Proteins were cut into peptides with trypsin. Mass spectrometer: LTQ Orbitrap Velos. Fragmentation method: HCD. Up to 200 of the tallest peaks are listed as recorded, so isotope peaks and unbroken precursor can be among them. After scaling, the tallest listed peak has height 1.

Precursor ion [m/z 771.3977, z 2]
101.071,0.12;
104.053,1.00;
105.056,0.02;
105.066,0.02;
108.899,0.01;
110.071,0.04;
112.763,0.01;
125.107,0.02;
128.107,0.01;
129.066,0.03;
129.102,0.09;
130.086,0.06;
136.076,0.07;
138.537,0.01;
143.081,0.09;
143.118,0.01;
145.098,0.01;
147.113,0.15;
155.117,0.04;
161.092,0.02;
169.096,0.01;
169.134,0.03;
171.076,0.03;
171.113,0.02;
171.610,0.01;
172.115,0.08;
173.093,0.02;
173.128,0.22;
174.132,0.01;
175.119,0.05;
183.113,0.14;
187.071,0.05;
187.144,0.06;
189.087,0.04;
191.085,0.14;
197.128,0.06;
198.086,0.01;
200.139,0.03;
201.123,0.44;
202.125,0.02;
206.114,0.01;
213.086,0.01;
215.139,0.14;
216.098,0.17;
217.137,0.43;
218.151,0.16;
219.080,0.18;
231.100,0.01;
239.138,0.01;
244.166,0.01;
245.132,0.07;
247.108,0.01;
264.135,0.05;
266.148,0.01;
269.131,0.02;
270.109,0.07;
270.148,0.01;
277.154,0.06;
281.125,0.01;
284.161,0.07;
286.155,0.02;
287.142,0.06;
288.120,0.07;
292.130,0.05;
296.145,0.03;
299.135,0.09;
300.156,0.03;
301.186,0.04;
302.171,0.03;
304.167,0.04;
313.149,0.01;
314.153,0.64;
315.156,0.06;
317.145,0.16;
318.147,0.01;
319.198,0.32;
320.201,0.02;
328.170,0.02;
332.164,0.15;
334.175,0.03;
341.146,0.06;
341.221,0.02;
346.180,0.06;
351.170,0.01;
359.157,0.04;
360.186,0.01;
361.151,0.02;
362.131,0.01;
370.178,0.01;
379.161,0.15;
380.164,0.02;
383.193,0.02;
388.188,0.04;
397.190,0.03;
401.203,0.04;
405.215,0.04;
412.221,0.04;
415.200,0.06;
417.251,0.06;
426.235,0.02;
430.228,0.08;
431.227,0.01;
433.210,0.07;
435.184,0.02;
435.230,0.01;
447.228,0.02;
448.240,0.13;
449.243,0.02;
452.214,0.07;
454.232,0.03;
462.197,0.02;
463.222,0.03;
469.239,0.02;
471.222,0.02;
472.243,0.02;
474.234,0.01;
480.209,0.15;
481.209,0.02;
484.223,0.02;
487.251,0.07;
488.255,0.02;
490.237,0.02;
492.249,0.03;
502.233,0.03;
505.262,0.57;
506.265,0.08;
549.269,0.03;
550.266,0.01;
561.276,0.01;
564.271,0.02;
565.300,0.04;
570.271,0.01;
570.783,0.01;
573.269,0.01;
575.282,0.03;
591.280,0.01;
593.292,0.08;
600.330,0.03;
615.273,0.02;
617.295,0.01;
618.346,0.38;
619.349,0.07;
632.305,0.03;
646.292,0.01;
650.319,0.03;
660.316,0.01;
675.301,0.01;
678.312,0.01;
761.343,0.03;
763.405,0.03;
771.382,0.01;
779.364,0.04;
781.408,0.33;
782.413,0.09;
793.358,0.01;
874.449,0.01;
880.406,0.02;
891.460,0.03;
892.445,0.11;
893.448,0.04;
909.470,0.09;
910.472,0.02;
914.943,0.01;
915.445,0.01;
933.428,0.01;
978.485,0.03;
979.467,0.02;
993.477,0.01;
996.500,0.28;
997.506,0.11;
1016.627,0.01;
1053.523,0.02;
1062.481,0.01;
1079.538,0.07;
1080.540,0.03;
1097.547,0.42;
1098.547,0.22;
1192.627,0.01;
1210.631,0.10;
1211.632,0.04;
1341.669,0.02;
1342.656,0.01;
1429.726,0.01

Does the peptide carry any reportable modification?
No, there is none to report.

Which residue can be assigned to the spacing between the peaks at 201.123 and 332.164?
The spacing comes out at 131.041. That corresponds to methionine (M), residue mass 131.040.

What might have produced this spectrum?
{"LSMITSQYLGETAK": "very high, 99%"}

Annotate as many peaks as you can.
101.071: Imm-Q
104.053: Imm-M
105.056: Imm-M 13C
129.102: y1-H2O
130.086: y1-NH3
136.076: Imm-Y
143.118: LG-CO internal
145.098: TA-CO internal
147.113: y1
161.092: TS-CO internal
171.076: TS-H2O internal
171.113: LG internal
173.093: TA internal
173.128: a2
174.132: a2 13C
183.113: b2-H2O
187.071: GE internal
187.144: IT-CO internal
189.087: TS internal
191.085: SM-CO internal
197.128: IT-H2O internal
198.086: SQ-H2O internal
200.139: y2-H2O
201.123: b2
202.125: b2 13C
213.086: ET-H2O internal
215.139: IT internal
216.098: SQ internal
217.137: MI-CO internal
218.151: y2
219.080: SM internal
231.100: ET internal
245.132: MI internal
264.135: QY-CO internal
270.109: GET-H2O internal
277.154: YL internal
288.120: GET internal
292.130: QY internal
299.135: TSQ-H2O internal
300.156: LGE internal
301.186: y3-H2O
302.171: y3-NH3
304.167: a3
314.153: b3-H2O
315.156: b3-H2O 13C
317.145: TSQ internal
318.147: TSQ internal 13C
319.198: y3
320.201: y3 13C
328.170: MIT-H2O internal
332.164: b3
334.175: YLG internal
346.180: MIT internal
359.157: GETA internal
361.151: SQY-H2O internal
379.161: SQY internal
380.164: SQY internal 13C
401.203: LGET internal
405.215: QYL internal
430.228: y4-H2O
431.227: y4-H2O 13C
433.210: SMIT internal
448.240: y4
449.243: y4 13C
463.222: YLGE internal
480.209: TSQY internal
481.209: TSQY internal 13C
487.251: y5-H2O
488.255: y5-H2O 13C
490.237: y9-NH3(2+)
492.249: SQYL internal
505.262: y5
506.265: y5 13C
600.330: y6-H2O
618.346: y6
619.349: y6 13C
763.405: y7-H2O
781.408: y7
782.413: y7 13C
891.460: y8-H2O
892.445: y8-NH3
893.448: y8-NH3 13C
909.470: y8
910.472: y8 13C
978.485: y9-H2O
979.467: y9-NH3
996.500: y9
997.506: y9 13C
1079.538: y10-H2O
1080.540: y10-H2O 13C
1097.547: y10
1098.547: y10 13C
1192.627: y11-H2O
1210.631: y11
1211.632: y11 13C
1341.669: y12